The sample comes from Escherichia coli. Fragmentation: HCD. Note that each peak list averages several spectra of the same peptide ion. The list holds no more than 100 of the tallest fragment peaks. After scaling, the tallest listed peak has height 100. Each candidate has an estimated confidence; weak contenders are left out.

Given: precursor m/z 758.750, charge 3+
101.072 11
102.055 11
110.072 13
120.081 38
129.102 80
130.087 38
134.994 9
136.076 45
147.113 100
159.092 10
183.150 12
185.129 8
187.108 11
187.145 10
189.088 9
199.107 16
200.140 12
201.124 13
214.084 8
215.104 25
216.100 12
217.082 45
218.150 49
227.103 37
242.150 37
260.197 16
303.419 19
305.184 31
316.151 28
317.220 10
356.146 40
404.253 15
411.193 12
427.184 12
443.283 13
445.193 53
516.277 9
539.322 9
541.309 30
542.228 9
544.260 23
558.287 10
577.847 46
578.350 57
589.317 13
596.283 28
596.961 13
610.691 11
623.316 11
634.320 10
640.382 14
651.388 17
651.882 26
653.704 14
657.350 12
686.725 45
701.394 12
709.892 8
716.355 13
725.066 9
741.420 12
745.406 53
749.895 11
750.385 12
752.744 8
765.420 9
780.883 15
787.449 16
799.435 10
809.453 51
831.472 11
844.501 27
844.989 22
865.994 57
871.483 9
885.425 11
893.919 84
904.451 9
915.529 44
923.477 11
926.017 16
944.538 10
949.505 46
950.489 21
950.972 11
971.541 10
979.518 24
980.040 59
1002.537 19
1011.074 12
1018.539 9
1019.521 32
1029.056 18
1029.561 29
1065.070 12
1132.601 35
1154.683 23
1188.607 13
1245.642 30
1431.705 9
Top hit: TDVEVLKAQFEEERVALVAK
ID confidence: 99%
Modifications: none
Intensity explained: 41%
Cleavages seen: 12 of 19
Order not fixed by the main ion series: Q9-E12, E13-L17
Identified fragments:
101.07,immonium Q
102.06,immonium E
120.08,immonium F
129.10,y1-H2O
130.09,y1-NH3
147.11,y1
189.09,a2
200.14,y2-H2O
201.12,y2-NH3
217.08,b2
218.15,y2
316.15,b3
317.22,y3
427.18,b4-H2O
443.28,y8 2+
445.19,b4
544.26,b5
653.70,y17 3+
657.35,b6
686.73,y18 3+
709.89,y12 2+
725.07,y19 3+
745.41,y13 2+
752.74,precursor-H2O 3+
809.45,y14 2+
865.99,y15 2+
915.53,y16 2+
971.54,y17-NH3 2+
979.52,b17 2+
1029.06,b18 2+
1029.56,b18 2+ 13C